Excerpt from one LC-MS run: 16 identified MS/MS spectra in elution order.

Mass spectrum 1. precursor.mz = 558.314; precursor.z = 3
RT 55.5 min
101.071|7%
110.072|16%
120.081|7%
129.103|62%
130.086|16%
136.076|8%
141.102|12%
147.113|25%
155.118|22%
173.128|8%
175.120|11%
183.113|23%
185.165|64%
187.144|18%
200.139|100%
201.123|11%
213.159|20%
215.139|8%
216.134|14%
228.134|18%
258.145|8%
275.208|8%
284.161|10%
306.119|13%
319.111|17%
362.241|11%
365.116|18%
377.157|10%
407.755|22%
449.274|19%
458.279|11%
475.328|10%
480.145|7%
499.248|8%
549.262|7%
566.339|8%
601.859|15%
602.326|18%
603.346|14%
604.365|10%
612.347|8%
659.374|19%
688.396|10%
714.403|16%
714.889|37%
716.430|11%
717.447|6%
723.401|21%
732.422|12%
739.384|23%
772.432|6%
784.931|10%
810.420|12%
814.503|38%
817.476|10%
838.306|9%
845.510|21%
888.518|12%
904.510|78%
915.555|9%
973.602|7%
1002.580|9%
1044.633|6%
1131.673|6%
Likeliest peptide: NIQDASAKLEQISKK
Certainty: 99%
Share of listed intensity explained: 38%
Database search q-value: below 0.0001
Residues whose order the peaks leave open: N1-I2, E10-Q11
Peaks accounted for:
y1: 147.113
y2: 275.208
y3: 362.241
y4: 475.328
y6: 732.422
y7: 845.510
y8: 973.602
y9: 1044.633
y10: 1131.673
y10++: 566.339
y11++: 601.859
y12++: 659.374
y13++: 723.401
b2: 228.134
y1-H2O: 129.103
y1-NH3: 130.086
y13-NH3++: 714.889
b8-H2O: 810.420
a2: 200.139
immonium Q: 101.071

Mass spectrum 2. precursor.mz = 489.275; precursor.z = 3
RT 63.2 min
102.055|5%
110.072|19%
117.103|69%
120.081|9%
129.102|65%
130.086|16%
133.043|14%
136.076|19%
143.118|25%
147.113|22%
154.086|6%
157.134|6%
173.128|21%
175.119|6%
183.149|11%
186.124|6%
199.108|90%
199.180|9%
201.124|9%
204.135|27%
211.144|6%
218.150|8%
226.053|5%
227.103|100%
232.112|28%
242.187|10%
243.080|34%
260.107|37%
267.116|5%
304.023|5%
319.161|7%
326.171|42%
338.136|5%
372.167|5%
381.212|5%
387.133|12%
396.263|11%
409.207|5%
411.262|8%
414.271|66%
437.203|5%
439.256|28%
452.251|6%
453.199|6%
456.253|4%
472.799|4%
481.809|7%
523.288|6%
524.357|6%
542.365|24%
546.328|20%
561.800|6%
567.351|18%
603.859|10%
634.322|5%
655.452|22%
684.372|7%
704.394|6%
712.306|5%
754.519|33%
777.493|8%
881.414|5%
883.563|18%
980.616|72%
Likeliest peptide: VC[Carbamidomethyl]PEPEVLKPIGK
Certainty: 99%
Share of listed intensity explained: 52%
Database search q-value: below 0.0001
Residues whose order the peaks leave open: P3-E4, P10-I11
Peaks accounted for:
y1: 147.113
y2: 204.135
y4: 414.271
y5: 542.365
y6: 655.452
y7: 754.519
y8: 883.563
y9: 980.616
y11++: 603.859
y12+++: 456.253
b2: 260.107
y1-H2O: 129.102
y1-NH3: 130.086
y2-H2O: 186.124
y4-H2O: 396.263
y9-H2O++: 481.809
y10-H2O++: 546.328
a2: 232.112
internal-PEV: 326.171
internal-C[Carbamidomethyl]PE: 387.133
internal-PEVL: 439.256
internal-PEPE: 453.199
internal-PEVLK: 567.351
immonium E: 102.055
immonium C(cam): 133.043

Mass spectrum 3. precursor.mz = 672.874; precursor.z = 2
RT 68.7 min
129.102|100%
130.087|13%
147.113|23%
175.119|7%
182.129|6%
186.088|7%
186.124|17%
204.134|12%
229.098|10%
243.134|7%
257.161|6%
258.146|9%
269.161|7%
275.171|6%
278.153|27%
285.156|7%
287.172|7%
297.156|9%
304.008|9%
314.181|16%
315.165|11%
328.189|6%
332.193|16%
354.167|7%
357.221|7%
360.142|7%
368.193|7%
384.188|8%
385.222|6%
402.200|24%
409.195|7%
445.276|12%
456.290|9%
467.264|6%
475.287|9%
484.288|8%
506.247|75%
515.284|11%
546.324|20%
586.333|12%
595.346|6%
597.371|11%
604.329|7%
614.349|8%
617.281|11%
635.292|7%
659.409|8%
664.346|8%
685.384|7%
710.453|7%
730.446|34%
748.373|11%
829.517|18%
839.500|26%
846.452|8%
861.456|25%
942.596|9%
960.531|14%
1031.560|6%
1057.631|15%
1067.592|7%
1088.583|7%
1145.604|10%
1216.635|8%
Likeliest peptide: KANAVLLEPMMK
Certainty: 99%
Share of listed intensity explained: 58%
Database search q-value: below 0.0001
Residues whose order the peaks leave open: none
Peaks accounted for:
y1: 147.113
y2: 278.153
y3: 409.195
y4: 506.247
y5: 635.292
y6: 748.373
y7: 861.456
y8: 960.531
y9: 1031.560
y10: 1145.604
y11: 1216.635
b3: 314.181
b4: 385.222
b5: 484.288
b6: 597.371
b7: 710.453
b8: 839.500
b10: 1067.592
y1-H2O: 129.102
y1-NH3: 130.087
y5-H2O: 617.281
b2-H2O: 182.129
b3-NH3: 297.156
b4-NH3: 368.193
b5-NH3: 467.264
a4: 357.221
a5: 456.290
internal-AN: 186.088
internal-LE: 243.134
internal-NAV: 285.156
internal-PMM: 360.142
Apparently also in the isolation window: TGKDLVAITLQGK (2+, m/z 672.40): y2 204.134, b3 287.172, y3 332.193, b4 402.200, y4 445.276, b5 515.284, y5 546.324, b6 614.349, y6 659.409, b7 685.384, y7 730.446, y8 829.517, y9 942.596, y10 1057.631

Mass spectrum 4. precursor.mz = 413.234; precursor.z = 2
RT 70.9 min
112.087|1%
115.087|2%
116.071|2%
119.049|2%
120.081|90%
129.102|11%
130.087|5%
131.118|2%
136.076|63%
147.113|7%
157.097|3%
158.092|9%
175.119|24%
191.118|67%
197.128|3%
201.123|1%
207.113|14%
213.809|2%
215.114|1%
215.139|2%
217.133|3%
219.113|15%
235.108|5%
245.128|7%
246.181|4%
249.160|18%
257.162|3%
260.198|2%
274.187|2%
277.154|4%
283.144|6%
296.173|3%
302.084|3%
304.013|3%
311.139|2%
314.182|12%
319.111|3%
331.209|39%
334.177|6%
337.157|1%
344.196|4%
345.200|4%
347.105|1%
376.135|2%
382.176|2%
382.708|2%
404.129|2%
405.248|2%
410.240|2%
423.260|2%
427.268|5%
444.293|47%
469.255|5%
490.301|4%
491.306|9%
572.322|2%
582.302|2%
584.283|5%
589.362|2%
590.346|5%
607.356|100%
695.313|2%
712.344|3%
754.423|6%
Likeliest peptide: AFYIGVR
Certainty: 99%
Share of listed intensity explained: 80%
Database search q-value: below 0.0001
Residues whose order the peaks leave open: none
Peaks accounted for:
y1: 175.119
y2: 274.187
y3: 331.209
y4: 444.293
y5: 607.356
y6: 754.423
b2: 219.113
b3: 382.176
y1-NH3: 158.092
y2-NH3: 257.162
y3-NH3: 314.182
y4-NH3: 427.268
a2: 191.118
internal-GV-CO: 129.102
internal-GV: 157.097
internal-YI-CO: 249.160
internal-YI: 277.154
internal-FY-CO: 283.144
internal-FY: 311.139
internal-YIG: 334.177
immonium R-NH3: 112.087
immonium F: 120.081
immonium Y: 136.076

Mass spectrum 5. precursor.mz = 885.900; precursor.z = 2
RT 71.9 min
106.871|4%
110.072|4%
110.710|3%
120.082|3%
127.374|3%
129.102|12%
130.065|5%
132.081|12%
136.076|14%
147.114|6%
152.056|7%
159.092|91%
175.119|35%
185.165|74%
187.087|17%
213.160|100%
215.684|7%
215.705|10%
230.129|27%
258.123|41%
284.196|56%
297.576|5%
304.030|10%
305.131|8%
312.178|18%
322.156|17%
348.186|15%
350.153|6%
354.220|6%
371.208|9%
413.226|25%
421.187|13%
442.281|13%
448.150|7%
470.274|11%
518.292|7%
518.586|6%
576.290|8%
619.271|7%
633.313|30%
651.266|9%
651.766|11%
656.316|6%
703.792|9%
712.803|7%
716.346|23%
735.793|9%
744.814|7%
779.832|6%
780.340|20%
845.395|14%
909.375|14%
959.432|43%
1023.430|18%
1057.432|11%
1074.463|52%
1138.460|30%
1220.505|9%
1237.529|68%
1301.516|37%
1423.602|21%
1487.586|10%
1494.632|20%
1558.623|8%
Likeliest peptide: VLAWYDNEM[Oxidation]GYTHR
Certainty: 99%
Share of listed intensity explained: 83%
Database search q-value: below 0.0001
Residues whose order the peaks leave open: V1-L2
Peaks accounted for:
y1: 175.119
y2: 312.178
y3: 413.226
y4: 576.290
y5: 633.313
y6: 780.340
y7: 909.375
y8: 1023.430
y9: 1138.460
y10: 1301.516
y10++: 651.266
y11: 1487.586
y12: 1558.623
y12++: 779.832
b2: 213.160
b3: 284.196
b4: 470.274
y6-CH4SO: 716.346
y8-CH4SO: 959.432
y9-CH4SO: 1074.463
y10-CH4SO: 1237.529
y11-CH4SO: 1423.602
y11-NH3++: 735.793
y12-CH4SO: 1494.632
b7-NH3: 845.395
a2: 185.165
a4: 442.281
internal-AW-CO: 230.129
internal-AW: 258.123
internal-WY-CO: 322.156
internal-WY: 350.153
internal-LAW: 371.208
internal-AWY: 421.187
internal-NEM[Oxidation]G: 448.150
immonium H: 110.072
immonium Y: 136.076
immonium W: 159.092
y10++ 13C: 651.766

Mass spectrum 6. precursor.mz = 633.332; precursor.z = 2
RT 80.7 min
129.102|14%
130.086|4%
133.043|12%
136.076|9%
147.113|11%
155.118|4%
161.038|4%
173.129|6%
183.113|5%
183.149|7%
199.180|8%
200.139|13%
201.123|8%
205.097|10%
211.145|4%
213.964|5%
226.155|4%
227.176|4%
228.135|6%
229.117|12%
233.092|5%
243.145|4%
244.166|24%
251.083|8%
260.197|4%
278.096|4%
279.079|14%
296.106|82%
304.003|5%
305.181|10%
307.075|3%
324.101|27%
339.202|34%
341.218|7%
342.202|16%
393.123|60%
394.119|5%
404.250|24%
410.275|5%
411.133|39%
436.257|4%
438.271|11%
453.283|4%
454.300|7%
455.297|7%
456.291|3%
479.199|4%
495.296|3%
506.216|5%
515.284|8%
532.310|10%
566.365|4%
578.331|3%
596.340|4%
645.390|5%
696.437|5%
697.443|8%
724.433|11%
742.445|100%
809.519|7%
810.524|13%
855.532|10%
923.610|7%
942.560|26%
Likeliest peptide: C[Carbamidomethyl]YSIPLQVGTK
Certainty: 99%
Share of listed intensity explained: 71%
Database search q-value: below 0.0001
Residues whose order the peaks leave open: C1-Y2, G9-T10
Peaks accounted for:
y1: 147.113
y3: 305.181
y4: 404.250
y5: 532.310
y6: 645.390
y7: 742.445
y8: 855.532
y9: 942.560
b2: 324.101
b3: 411.133
y1-H2O: 129.102
y1-NH3: 130.086
y5-NH3: 515.284
y7-H2O: 724.433
b3-H2O: 393.123
a1: 133.043
a2: 296.106
internal-SI-CO: 173.129
internal-SI-H2O: 183.113
internal-IP-CO: 183.149
internal-QV-CO: 200.139
internal-SI: 201.123
internal-IP: 211.145
internal-QV: 228.135
internal-PLQ: 339.202
internal-LQV: 341.218
internal-PLQV: 438.271
internal-PLQVG: 495.296
internal-PLQVGT: 596.340
immonium Y: 136.076
Apparently also in the isolation window: LDLLINKPIPK (2+, m/z 632.41): b2 229.117, y2 244.166, b3 342.202, y4 454.300, y6 696.437, y7 809.519

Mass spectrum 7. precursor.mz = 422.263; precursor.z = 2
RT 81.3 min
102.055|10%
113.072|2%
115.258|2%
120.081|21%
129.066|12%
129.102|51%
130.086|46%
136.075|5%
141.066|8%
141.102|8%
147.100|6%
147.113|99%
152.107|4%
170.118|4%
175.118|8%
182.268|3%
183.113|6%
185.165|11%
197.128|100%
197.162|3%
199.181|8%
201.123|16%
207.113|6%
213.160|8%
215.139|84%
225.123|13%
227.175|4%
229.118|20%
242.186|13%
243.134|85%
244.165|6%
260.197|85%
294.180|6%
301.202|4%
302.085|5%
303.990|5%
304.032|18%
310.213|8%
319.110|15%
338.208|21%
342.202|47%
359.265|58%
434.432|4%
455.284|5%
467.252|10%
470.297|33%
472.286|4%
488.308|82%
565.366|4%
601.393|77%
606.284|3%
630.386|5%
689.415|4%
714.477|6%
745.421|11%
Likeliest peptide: ELLEVLK
Certainty: 99%
Share of listed intensity explained: 75%
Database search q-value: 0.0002
Residues whose order the peaks leave open: none
Peaks accounted for:
y1: 147.113
y2: 260.197
y3: 359.265
y4: 488.308
y5: 601.393
y5++: 301.202
y6: 714.477
b2: 243.134
y1-H2O: 129.102
y1-NH3: 130.086
y2-H2O: 242.186
y4-H2O: 470.297
b2-H2O: 225.123
b3-H2O: 338.208
b4-H2O: 467.252
a1: 102.055
a2: 215.139
internal-VL-CO: 185.165
internal-LL-CO: 199.181
internal-EV-CO: 201.123
internal-VL: 213.160
internal-LL: 227.175
internal-EV: 229.118
internal-LEV: 342.202
internal-LLEV: 455.284

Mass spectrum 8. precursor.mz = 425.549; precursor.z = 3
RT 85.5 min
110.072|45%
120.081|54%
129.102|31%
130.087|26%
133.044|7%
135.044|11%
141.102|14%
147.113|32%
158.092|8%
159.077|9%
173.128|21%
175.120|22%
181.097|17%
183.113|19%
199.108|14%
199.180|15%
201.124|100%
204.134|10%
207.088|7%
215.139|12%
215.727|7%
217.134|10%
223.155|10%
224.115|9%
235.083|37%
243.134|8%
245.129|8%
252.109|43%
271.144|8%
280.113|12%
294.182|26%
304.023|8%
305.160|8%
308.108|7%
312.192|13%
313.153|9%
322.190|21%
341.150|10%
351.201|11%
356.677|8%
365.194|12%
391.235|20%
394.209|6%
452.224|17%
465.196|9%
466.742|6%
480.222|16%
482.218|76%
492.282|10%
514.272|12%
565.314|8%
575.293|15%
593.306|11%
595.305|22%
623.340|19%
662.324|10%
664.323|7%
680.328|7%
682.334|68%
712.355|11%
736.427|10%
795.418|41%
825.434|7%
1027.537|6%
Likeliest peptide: DLNHISIC[Carbamidomethyl]FR
Certainty: 99%
Share of listed intensity explained: 56%
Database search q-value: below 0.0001
Residues whose order the peaks leave open: D1-N3
Peaks accounted for:
y1: 175.120
y2: 322.190
y3: 482.218
y4: 595.305
y5: 682.334
y6: 795.418
y7++: 466.742
b4: 480.222
b5: 593.306
b6: 680.328
y1-NH3: 158.092
y2-NH3: 305.160
y3-NH3: 465.196
y5-H2O: 664.323
b5-H2O: 575.293
b6-H2O: 662.324
a2: 201.124
a4: 452.224
a5: 565.314
internal-NH-CO: 224.115
internal-NH: 252.109
internal-C[Carbamidomethyl]F-CO: 280.113
internal-C[Carbamidomethyl]F: 308.108
internal-LNH: 365.194
immonium H: 110.072
immonium F: 120.081
immonium C(cam): 133.044
Apparently also in the isolation window: ASLESAITTLHSHFGK (4+, m/z 425.48): y1 147.113, b2 159.077, y2 204.134, y3 351.201, y6 712.355, y7 825.434, y9 1027.537

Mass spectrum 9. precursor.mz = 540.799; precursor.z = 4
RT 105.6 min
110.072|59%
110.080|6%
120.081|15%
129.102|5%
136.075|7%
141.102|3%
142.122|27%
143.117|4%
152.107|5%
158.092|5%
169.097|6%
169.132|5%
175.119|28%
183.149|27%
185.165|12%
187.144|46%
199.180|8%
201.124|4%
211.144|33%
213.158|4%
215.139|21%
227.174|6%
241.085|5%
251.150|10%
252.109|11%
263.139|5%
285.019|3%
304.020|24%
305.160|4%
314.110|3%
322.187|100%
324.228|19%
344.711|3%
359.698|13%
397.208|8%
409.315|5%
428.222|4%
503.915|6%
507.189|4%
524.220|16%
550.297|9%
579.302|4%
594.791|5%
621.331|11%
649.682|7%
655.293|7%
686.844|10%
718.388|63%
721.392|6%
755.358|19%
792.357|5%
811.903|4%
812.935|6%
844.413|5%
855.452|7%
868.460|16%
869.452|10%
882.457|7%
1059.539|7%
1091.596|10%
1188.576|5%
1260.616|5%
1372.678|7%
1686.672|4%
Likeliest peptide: ITPLLLHNAQGFHPALDFR
Certainty: 99%
Share of listed intensity explained: 72%
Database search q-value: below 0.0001
Residues whose order the peaks leave open: I1-T2, P3-L4, N8-Q10, G11-F12, L16-D17
Peaks accounted for:
y1: 175.119
y2: 322.187
y4: 550.297
y5: 621.331
y6: 718.388
y6++: 359.698
y7: 855.452
y7++: 428.222
y9: 1059.539
y12: 1372.678
y12++: 686.844
y13++: 755.358
y13+++: 503.915
y14++: 811.903
y15++: 868.460
y15+++: 579.302
b2: 215.139
y1-NH3: 158.092
y2-NH3: 305.160
a2: 187.144
internal-PA-CO: 141.102
internal-PA: 169.097
internal-PL-CO: 183.149
internal-LL-CO: 199.180
internal-PL: 211.144
internal-LL: 227.174
internal-LH: 251.150
internal-HN: 252.109
internal-PLL: 324.228
internal-PALD: 397.208
immonium H: 110.072
immonium F: 120.081

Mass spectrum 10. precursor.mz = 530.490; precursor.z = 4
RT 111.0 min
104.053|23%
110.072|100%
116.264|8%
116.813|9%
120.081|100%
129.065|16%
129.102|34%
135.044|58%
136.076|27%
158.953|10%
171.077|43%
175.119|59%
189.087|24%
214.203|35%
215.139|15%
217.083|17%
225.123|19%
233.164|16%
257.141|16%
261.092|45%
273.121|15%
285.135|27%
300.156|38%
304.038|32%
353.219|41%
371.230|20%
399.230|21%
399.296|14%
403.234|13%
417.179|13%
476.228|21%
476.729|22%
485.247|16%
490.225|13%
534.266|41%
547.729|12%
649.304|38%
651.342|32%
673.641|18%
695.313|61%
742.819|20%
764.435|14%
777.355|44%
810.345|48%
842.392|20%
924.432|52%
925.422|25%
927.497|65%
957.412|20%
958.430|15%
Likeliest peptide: TDFFREDFHFQDMIDR
Certainty: 90%
Share of listed intensity explained: 35%
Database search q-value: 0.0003
Residues whose order the peaks leave open: T1-D2, F3-H9, I14-D15
Peaks accounted for:
y1: 175.119
y3: 403.234
y4: 534.266
y5: 649.304
y6: 777.355
y7: 924.432
b2: 217.083
y2-NH3: 273.121
a2: 189.087
immonium M: 104.053
immonium H: 110.072
immonium F: 120.081

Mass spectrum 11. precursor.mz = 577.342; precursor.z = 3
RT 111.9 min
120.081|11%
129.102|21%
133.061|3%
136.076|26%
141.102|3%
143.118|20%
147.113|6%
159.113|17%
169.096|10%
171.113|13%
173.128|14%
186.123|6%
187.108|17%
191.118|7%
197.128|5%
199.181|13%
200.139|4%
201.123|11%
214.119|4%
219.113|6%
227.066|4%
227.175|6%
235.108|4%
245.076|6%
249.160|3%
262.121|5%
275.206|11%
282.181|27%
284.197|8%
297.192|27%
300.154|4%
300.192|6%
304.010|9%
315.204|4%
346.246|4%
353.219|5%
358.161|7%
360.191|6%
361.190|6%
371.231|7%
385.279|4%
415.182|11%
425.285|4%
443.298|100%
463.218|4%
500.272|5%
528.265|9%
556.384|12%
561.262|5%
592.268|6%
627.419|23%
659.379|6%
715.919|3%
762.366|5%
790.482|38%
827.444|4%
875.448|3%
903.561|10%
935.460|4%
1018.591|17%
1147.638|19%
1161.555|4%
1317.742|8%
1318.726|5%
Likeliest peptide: VSLLGIEDIYAIPAKK
Certainty: 99%
Share of listed intensity explained: 81%
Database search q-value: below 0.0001
Residues whose order the peaks leave open: V1-S2, G5-I6
Peaks accounted for:
y1: 147.113
y2: 275.206
y3: 346.246
y4: 443.298
y5: 556.384
y6: 627.419
y7: 790.482
y8: 903.561
y9: 1018.591
y10: 1147.638
y12: 1317.742
y12++: 659.379
y13++: 715.919
b2: 187.108
b3: 300.192
b8: 827.444
y1-H2O: 129.102
y4-H2O: 425.285
b2-H2O: 169.096
b3-H2O: 282.181
a2: 159.113
internal-LG-CO: 143.118
internal-LG: 171.113
internal-SL-CO: 173.128
internal-LL-CO: 199.181
internal-AK: 200.139
internal-SL: 201.123
internal-ED-H2O: 227.066
internal-LL: 227.175
internal-YA: 235.108
internal-ED: 245.076
internal-LLG: 284.197
internal-PAK: 297.192
internal-GIE: 300.154
internal-AIPA: 353.219
internal-IED: 358.161
internal-SLLG: 371.231
internal-GIED: 415.182
internal-DIYA: 463.218
immonium Y: 136.076

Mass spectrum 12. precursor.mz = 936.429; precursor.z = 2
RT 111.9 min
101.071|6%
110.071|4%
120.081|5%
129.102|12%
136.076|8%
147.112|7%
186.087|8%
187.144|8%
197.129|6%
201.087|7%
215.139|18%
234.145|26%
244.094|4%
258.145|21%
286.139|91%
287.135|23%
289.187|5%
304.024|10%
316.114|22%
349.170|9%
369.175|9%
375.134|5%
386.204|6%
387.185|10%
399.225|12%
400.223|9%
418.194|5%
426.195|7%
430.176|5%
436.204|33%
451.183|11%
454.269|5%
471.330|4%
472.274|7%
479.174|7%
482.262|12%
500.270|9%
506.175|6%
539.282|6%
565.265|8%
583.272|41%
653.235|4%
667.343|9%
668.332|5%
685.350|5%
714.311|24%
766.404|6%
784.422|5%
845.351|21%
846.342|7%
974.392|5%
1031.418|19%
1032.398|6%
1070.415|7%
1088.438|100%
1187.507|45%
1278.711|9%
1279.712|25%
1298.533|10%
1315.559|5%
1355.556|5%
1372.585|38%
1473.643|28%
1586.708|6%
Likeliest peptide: DGILTGQVGGEMMFSDSK
Certainty: 99%
Share of listed intensity explained: 80%
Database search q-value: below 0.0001
Residues whose order the peaks leave open: D1-I3
Peaks accounted for:
y1: 147.112
y2: 234.145
y3: 349.170
y4: 436.204
y5: 583.272
y6: 714.311
y7: 845.351
y8: 974.392
y9: 1031.418
y10: 1088.438
y11: 1187.507
y12: 1315.559
y13: 1372.585
y14: 1473.643
y15: 1586.708
b3: 286.139
b4: 399.225
b5: 500.270
b7: 685.350
b8: 784.422
y1-H2O: 129.102
y4-H2O: 418.194
y5-H2O: 565.265
y10-H2O: 1070.415
y12-NH3: 1298.533
y13-NH3: 1355.556
b5-H2O: 482.262
b6-H2O: 539.282
b7-H2O: 667.343
b8-H2O: 766.404
a3: 258.145
a5: 472.274
internal-GQ: 186.087
internal-LT-CO: 187.144
internal-LT-H2O: 197.129
internal-LT: 215.139
internal-GGE: 244.094
internal-TGQ: 287.135
internal-GGEM: 375.134
internal-TGQV: 386.204
immonium Q: 101.071
immonium F: 120.081

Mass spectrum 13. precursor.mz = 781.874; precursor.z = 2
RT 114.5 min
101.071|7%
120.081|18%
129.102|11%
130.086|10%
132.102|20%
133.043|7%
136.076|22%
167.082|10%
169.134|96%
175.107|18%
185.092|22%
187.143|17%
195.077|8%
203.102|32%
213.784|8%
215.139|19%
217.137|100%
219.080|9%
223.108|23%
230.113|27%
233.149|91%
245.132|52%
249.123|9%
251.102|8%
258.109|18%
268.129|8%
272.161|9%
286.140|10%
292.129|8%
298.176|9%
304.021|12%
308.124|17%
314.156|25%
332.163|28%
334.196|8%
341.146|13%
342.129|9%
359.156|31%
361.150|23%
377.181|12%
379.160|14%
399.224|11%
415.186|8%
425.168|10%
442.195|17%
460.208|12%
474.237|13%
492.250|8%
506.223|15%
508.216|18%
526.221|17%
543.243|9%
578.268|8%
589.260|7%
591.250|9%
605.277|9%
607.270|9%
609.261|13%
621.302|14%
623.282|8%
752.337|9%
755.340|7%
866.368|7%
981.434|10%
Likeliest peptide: LMSYGAFTQETTTL
Certainty: 90%
Share of listed intensity explained: 46%
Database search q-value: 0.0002
Residues whose order the peaks leave open: L1-M2, Y4-A6, F7-T11
Peaks accounted for:
y1: 132.102
y2: 233.149
y3: 334.196
b2: 245.132
b3: 332.163
b6: 623.282
y2-H2O: 215.139
b3-H2O: 314.156
b6-H2O: 605.277
b7-H2O: 752.337
a2: 217.137
internal-YGA: 292.129
internal-SYG: 308.124
internal-TQE-H2O: 341.146
internal-TQE: 359.156
internal-FTQ: 377.181
internal-SYGA: 379.160
internal-FTQE: 506.223
immonium Q: 101.071
immonium F: 120.081
immonium Y: 136.076

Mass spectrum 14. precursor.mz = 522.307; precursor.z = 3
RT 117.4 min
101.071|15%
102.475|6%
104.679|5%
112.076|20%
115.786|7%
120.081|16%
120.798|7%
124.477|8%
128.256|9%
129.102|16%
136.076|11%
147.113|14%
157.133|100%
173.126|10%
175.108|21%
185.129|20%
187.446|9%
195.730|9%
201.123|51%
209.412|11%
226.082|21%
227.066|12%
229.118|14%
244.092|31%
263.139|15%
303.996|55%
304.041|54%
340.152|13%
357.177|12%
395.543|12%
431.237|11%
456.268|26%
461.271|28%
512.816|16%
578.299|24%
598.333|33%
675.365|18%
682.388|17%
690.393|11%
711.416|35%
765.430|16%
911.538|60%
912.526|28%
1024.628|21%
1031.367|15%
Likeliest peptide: ALQDILSILHSNLK
Certainty: 99%
Share of listed intensity explained: 43%
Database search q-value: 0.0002
Residues whose order the peaks leave open: A1-L2, Q3-I5, S7-I8, S11-L13
Peaks accounted for:
y1: 147.113
y4: 461.271
y5: 598.333
y6: 711.416
y8: 911.538
y8++: 456.268
y9: 1024.628
y9++: 512.816
b2: 185.129
y1-H2O: 129.102
y12-NH3++: 682.388
a2: 157.133
internal-LQD: 357.177
immonium Q: 101.071

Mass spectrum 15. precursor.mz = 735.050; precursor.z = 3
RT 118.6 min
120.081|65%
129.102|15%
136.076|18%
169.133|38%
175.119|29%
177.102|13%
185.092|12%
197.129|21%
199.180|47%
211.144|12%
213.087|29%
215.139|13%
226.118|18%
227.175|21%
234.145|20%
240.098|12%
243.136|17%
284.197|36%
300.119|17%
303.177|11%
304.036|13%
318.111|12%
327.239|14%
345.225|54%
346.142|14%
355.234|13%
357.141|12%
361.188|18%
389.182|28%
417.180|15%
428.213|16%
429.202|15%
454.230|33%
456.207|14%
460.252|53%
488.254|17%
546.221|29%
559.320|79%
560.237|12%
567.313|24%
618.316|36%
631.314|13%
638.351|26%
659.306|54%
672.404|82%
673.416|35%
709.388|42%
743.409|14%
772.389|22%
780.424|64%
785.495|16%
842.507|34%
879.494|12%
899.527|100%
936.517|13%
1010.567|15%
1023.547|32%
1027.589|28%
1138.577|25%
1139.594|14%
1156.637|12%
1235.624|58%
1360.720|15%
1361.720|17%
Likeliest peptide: IEADMVIPVPDSGVAAALGYSK
Certainty: 99%
Share of listed intensity explained: 41%
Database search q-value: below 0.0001
Residues whose order the peaks leave open: I1-E2, A3-D4, P8-V9, G19-Y20, S21-K22
Peaks accounted for:
y2: 234.145
y4: 454.230
y5: 567.313
y6: 638.351
y7: 709.388
y8: 780.424
y9: 879.494
y10: 936.517
y11: 1023.547
y12: 1138.577
y13: 1235.624
y13++: 618.316
b2: 243.136
b4: 429.202
b5: 560.237
b6: 659.306
b7: 772.389
y1-H2O: 129.102
y10-NH3++: 460.252
a2: 215.139
a6: 631.314
internal-PDS: 300.119
internal-ADM: 318.111
internal-DMV: 346.142
internal-PDSG: 357.141
internal-ADMV: 417.180
internal-PDSGV: 456.207
immonium Y: 136.076
Apparently also in the isolation window: LIGAPAGYVGFEQGGLLVDAVR (3+, m/z 734.74): y1 175.119, b2 227.175, b3 284.197, y3 345.225, b4 355.234, y5 559.320, y6 672.404, b8 743.409, y8 842.507, y9 899.527, y10 1027.589, y11 1156.637, y13 1360.720

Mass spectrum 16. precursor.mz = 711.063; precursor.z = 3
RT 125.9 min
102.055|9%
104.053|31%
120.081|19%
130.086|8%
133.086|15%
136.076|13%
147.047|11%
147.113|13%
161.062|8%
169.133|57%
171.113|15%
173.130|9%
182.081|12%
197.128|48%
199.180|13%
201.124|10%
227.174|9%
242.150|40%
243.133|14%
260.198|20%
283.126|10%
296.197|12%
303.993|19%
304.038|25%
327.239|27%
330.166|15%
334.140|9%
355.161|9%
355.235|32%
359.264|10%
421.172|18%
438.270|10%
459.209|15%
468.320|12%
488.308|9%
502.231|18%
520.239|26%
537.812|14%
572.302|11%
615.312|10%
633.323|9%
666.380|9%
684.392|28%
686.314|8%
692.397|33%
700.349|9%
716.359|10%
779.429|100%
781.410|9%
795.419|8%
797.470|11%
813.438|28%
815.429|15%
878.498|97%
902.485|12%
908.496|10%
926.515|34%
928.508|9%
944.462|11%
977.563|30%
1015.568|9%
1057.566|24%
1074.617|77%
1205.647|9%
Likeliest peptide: IGAIITDLEMPVVSGFEVLK
Certainty: 99%
Share of listed intensity explained: 73%
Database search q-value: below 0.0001
Residues whose order the peaks leave open: I1-G2, T6-D7, G15-F16
Peaks accounted for:
y1: 147.113
y2: 260.198
y3: 359.264
y4: 488.308
y6: 692.397
y7: 779.429
y8: 878.498
y9: 977.563
y10: 1074.617
y10++: 537.812
y11: 1205.647
b2: 171.113
b3: 242.150
b4: 355.235
b5: 468.320
b7: 684.392
b8: 797.470
b9: 926.515
b10: 1057.566
y1-NH3: 130.086
b7-H2O: 666.380
b9-H2O: 908.496
a4: 327.239
internal-PV-CO: 169.133
internal-PV: 197.128
internal-II-CO: 199.180
internal-II: 227.174
internal-LE: 243.133
internal-PVV: 296.197
internal-ITD: 330.166
internal-GFE: 334.140
internal-SGFE: 421.172
internal-TDLE: 459.209
immonium E: 102.055
immonium M: 104.053
immonium F: 120.081

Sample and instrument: Organism(s): Helicobacter cinaedi CCUG 18818 = ATCC BAA-847. Protease for the digest: trypsin. The mass spectrometer was Q Exactive HF.